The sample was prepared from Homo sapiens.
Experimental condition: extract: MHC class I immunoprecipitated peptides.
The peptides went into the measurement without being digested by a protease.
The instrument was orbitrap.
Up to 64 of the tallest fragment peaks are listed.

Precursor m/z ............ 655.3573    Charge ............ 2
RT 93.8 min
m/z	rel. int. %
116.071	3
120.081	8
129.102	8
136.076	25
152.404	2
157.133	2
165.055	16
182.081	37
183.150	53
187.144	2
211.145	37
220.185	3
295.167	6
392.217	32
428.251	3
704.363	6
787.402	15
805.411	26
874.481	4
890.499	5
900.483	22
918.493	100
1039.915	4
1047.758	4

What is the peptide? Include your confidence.
KALDFETLPIY (confident)

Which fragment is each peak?
imm(F)	120.081
imm(Y)	136.076
y1	182.081
int LP-28	183.150
int LP	211.145
y2	295.167
y3	392.217
b4	428.251
b6	704.363
b7-18	787.402
b7	805.411
a8	890.499
b8-18	900.483
b8	918.493